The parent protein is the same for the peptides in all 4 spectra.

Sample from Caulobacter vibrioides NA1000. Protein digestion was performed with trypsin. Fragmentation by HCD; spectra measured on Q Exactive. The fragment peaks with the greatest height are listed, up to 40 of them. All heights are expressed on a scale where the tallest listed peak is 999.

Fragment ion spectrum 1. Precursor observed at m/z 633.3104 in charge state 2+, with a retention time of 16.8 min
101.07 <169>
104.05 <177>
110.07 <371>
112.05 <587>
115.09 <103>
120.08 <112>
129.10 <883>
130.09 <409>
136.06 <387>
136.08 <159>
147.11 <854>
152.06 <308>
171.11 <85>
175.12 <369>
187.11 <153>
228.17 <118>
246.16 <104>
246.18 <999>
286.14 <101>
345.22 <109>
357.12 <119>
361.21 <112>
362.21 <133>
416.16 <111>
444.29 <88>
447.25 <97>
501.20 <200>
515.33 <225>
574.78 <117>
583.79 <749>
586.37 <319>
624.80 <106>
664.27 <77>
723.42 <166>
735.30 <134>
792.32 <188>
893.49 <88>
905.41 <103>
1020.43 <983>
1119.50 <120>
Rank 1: NRDDYAGLDVK, probability 0.99
Marked peaks: 129.10 y1-H2O | 130.09 y1-NH3 | 136.08 Y immonium | 147.11 y1 | 171.11 internal GL | 228.17 y2-H2O | 246.18 y2 | 286.14 internal GLD | 361.21 y3 | 501.20 b4 | 624.80 precursor-NH3++ | 664.27 b5 | 735.30 b6 | 792.32 b7 | 905.41 b8 | 1020.43 b9 | 1119.50 b10

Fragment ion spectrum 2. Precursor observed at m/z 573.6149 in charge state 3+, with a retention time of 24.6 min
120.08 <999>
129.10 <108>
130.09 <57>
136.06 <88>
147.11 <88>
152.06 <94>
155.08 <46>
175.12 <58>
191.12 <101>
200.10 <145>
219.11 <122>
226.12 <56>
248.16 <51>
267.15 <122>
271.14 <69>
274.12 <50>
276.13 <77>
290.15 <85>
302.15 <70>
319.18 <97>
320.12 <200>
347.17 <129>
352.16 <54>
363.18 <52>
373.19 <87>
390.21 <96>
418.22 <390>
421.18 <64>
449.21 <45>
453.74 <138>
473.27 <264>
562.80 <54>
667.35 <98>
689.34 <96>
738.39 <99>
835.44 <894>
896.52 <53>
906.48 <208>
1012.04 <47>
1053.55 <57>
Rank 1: GDFFGAAFAPAGHPSAAK, probability 0.99
Marked peaks: 120.08 F immonium | 129.10 y1-H2O | 130.09 y1-NH3 | 147.11 y1 | 191.12 internal AF-CO | 200.10 internal GAA | 219.11 internal AF | 226.12 internal PAG | 276.13 internal FGA | 290.15 internal AAF | 320.12 b3 | 347.17 internal FGAA | 352.16 internal FFG | 363.18 internal PAGH | 418.22 y9++ | 453.74 y10++ | 473.27 y5 | 562.80 y12++ | 667.35 y7 | 738.39 y8 | 835.44 y9 | 906.48 y10 | 1053.55 y11

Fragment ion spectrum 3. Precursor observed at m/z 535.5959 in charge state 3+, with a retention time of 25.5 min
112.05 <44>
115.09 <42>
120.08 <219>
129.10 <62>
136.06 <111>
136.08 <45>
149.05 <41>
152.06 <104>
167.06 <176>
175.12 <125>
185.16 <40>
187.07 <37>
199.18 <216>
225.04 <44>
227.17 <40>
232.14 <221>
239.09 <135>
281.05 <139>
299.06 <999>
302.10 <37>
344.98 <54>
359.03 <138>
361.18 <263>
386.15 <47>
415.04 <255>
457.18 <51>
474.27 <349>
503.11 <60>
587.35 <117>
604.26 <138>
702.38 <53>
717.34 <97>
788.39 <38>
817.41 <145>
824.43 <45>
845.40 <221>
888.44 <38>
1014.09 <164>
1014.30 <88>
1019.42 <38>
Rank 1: THM(+15.99)AFLADDLLEGR, probability 0.99
Marked peaks: 120.08 F immonium | 175.12 y1 | 232.14 y2 | 302.10 internal ADD | 361.18 y3 | 386.15 b3 | 457.18 b4 | 474.27 y4 | 587.35 y5 | 604.26 b5 | 702.38 y6 | 717.34 b6 | 817.41 y7 | 888.44 y8

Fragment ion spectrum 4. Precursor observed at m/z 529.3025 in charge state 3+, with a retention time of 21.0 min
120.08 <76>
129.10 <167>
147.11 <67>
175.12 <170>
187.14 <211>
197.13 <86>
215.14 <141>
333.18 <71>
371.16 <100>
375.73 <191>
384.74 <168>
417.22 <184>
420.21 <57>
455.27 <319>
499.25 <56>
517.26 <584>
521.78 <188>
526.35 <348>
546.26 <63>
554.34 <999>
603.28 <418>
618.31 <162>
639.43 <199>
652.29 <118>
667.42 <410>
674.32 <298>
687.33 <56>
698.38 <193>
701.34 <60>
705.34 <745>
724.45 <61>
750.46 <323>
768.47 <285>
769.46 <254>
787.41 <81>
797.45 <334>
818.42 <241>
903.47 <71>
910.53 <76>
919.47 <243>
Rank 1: RGAIGVITLSTPSGEK, probability 0.99
Marked peaks: 129.10 y1-H2O | 147.11 y1 | 187.14 internal IT-CO | 197.13 internal IT-H2O | 215.14 internal IT | 333.18 y3 | 371.16 internal PSGE | 375.73 b8-H2O++ | 384.74 b8++ | 420.21 y4 | 455.27 b5 | 499.25 y5-H2O | 517.26 y5 | 526.35 a6 | 554.34 b6 | 618.31 y6 | 639.43 a7 | 667.42 b7 | 687.33 y7-H2O | 705.34 y7 | 750.46 b8-H2O | 768.47 b8 | 818.42 y8 | 919.47 y9

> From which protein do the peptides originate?
Aminopeptidase (CCNA_02933, A0A0H3CBT6).

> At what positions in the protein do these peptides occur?
THMAFLADDLLEGR (58-71), NRDDYAGLDVK (168-178), RGAIGVITLSTPSGEK (213-228), GDFFGAAFAPAGHPSAAK (554-571).

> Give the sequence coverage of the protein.
Sequence coverage is 10% (59 of 571 residues).